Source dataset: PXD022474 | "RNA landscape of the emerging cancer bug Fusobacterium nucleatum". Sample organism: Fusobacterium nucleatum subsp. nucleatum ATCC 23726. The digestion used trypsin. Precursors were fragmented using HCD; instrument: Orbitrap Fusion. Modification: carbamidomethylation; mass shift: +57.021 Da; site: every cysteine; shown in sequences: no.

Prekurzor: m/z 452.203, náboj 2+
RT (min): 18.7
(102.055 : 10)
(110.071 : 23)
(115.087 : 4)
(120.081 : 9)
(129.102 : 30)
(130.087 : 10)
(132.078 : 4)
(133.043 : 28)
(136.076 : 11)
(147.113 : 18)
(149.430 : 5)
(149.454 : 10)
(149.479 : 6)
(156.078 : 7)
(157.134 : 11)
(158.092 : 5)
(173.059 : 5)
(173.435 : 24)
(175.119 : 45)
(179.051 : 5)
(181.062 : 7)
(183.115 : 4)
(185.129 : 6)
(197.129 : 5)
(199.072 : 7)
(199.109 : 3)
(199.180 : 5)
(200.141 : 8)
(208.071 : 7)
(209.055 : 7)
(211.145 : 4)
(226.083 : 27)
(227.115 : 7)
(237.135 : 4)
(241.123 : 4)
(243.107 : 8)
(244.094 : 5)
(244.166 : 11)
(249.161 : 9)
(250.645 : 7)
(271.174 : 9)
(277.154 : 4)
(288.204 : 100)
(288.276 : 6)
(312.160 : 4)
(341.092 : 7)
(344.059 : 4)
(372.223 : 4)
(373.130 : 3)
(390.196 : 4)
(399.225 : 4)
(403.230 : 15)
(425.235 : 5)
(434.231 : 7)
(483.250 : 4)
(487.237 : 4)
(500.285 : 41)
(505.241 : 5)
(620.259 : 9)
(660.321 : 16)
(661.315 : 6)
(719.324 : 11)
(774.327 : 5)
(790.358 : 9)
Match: ENCPDLR
Reliability: confident, 99%
Mods: only the fixed ones; Elemental formula: C35H58N12O14S; Monoisotopic mass: 902.3916 Da; Explained intensity: 44%; Bonds covered: 5 of 6; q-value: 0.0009; Observed mass: 902.391 Da
Fragment matches: 102.055 a1 | 133.043 Imm-C(cam) | 158.092 y1-NH3 | 175.119 y1 | 226.083 b2-H2O | 244.094 b2 | 250.645 y4^2 | 271.174 y2-NH3 | 288.204 y2 | 403.230 y3 | 500.285 y4 | 660.321 y5